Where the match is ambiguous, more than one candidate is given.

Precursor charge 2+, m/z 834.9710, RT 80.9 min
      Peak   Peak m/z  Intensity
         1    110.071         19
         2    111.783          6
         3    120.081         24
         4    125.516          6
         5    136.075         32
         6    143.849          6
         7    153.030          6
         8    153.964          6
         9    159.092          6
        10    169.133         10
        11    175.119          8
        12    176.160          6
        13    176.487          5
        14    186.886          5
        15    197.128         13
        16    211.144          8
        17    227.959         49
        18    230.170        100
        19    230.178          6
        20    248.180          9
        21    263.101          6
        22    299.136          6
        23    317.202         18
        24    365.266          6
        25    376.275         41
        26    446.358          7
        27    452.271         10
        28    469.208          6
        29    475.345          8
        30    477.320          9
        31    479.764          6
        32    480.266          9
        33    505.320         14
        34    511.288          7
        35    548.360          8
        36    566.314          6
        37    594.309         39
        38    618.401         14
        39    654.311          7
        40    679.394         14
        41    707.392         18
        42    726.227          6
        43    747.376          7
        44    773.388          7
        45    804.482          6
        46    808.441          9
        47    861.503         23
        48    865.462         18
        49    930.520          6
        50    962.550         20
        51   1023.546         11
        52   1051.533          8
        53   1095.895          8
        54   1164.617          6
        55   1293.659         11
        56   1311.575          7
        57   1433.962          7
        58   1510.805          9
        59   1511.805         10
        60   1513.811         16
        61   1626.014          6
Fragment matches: y1 = 376.28, y2 = 505.32, y3 = 618.40, y4 = 804.48, y5 = 861.50, y6 = 962.55, b1 = 317.20, b2 = 480.27, b3 = 594.31, b4 = 707.39, b5 = 808.44, b6 = 865.46, b7 = 1051.53, b8 = 1164.62, b9 = 1293.66, a2 = 452.27, a3 = 566.31, a4 = 679.39, a7 = 1023.55, Imm-Y = 136.08, Imm-W = 159.09, tag ion = 230.17
Ranking:
1. [TMT6plex]-SYNITGWLEK[TMT6plex]	0.99
Modifications: a TMT 6/10/11-plex tag on the N-terminus and a TMT 6/10/11-plex tag on K10
Bonds covered: 9 of 9
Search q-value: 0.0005
Measured neutral mass: 1667.927 Da
Order not fixed by the main ion series: none

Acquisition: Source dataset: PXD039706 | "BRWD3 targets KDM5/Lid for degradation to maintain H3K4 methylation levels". In terms of species, the sample is from Drosophila melanogaster. The protein sample was treated with trypsin for digestion. The spectra come from Orbitrap Fusion, and fragmentation was by HCD.